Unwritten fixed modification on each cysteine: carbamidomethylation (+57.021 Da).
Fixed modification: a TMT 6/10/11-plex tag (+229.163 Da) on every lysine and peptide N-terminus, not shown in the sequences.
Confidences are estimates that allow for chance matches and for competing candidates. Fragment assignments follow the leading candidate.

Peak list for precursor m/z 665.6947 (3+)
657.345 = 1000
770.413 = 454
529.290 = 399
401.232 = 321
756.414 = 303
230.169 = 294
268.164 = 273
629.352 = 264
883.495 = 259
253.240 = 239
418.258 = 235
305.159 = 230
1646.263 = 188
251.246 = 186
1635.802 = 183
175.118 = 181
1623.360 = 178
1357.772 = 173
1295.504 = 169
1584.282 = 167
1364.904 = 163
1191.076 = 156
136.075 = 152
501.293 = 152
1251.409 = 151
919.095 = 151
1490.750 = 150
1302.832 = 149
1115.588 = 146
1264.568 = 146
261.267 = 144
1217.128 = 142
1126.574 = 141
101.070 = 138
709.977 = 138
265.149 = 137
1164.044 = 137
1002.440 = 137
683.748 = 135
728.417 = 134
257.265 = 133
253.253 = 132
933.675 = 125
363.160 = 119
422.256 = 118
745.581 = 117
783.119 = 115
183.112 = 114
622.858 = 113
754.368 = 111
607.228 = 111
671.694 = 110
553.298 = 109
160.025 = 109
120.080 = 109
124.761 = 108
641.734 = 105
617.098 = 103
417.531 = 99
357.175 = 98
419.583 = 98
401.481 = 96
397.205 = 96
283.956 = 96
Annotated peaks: y(1)+ (175.12), y(6)+ (770.41), y(7)+ (883.50), y(9)+ (1126.57), b(2)+ (401.23), b(3)+ (529.29), b(4)+ (657.35), b(5)+ (756.41), y(2)-NH3+ (305.16), a(3)+ (501.29), a(4)+ (629.35), a(5)+ (728.42), int. INE (357.18), immonium Q (101.07), immonium F (120.08), immonium Y (136.08), intact tag (230.17)
Proposed peptides: {"GNQQVINEIATLYFR": 0.99}
Modified residues: only the fixed ones; Error: -8.3 ppm; Intensity explained: 41%; Bond coverage: 8 of 14; From protein: Anoctamin (MGAL_10B007630, A0A8B6D997); Position in protein: 83-97; Precursor neutral mass: 1994.062 Da; Stretches of unproven order: G1-N2, N7-E8, A10-F14

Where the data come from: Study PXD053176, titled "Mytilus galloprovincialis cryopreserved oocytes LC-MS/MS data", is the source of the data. The sample was taken from Mytilus galloprovincialis. Recorded for this sample: material: oocytes; multiplexed conditions: seawater control, DMSO 1.5 M, ethylene glycol 1.5 M, each cryoprotectant with flash freezing or monitored slow freezing; fraction: 7. Proteins were cut into peptides with trypsin. The mass spectrometer was LTQ Orbitrap Elite.